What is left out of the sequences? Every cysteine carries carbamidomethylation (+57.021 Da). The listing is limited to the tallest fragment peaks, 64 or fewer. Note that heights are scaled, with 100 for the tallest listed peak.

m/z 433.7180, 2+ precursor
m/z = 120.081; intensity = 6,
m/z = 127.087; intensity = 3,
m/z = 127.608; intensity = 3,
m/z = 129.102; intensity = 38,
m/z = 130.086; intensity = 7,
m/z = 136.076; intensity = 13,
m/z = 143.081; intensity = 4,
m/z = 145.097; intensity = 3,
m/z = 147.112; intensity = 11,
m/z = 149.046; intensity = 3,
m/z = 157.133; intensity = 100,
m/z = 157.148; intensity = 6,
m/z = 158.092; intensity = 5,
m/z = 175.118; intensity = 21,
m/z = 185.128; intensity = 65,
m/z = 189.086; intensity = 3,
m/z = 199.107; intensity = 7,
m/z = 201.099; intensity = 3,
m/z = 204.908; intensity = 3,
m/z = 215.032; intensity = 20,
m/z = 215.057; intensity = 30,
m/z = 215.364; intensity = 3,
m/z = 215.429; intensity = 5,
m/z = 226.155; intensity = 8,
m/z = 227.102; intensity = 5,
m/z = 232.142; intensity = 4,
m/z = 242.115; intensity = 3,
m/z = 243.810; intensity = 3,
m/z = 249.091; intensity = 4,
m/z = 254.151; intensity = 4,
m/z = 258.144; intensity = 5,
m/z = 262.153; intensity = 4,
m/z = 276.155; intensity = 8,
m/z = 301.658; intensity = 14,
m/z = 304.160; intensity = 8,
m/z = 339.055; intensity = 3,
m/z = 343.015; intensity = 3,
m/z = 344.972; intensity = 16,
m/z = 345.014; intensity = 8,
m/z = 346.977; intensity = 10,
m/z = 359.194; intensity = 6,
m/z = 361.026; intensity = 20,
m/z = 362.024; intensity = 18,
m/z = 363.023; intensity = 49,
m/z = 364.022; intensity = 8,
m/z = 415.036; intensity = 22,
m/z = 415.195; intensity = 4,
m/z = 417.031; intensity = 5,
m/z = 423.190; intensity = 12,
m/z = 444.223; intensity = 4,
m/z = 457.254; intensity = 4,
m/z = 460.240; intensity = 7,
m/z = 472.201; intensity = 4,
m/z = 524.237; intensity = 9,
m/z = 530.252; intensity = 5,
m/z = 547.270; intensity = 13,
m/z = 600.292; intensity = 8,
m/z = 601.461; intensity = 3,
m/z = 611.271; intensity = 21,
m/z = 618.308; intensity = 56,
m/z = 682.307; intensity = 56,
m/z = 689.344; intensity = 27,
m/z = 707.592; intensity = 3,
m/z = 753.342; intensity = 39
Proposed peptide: LAASTM[Oxidation]EK
Confidence: very high
Molecular formula: C35H63N9O14S
Calculated monoisotopic mass: 865.4215 Da
Precursor mass error: -0.1 ppm
Intensity explained: 55%
Cleavages seen: 7 of 7
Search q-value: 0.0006
Protein: Probasin (Pbsn, O08976)
Neutral mass: 865.421 Da
Specificity: one end was not made by the enzyme
Peak assignments: 129.102 (y1-H2O), 130.086 (y1-NH3), 147.112 (y1), 157.133 (a2), 185.128 (b2), 258.144 (y2-H2O), 276.155 (y2), 359.194 (y3-CH4SO), 423.190 (y3), 460.240 (y4-CH4SO), 524.237 (y4), 547.270 (y5-CH4SO), 611.271 (y5), 618.308 (y6-CH4SO), 682.307 (y6), 689.344 (y7-CH4SO), 753.342 (y7)

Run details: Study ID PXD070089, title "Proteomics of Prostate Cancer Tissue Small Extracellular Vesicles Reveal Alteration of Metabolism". The origin of the sample is Mus musculus. Sample conditions: material: prostate tissue small extracellular vesicles; extract: ultracentrifugation with iodixanol density cushion. Proteins were proteolysed with trypsin. Instrument = Q Exactive HF; fragmentation = HCD.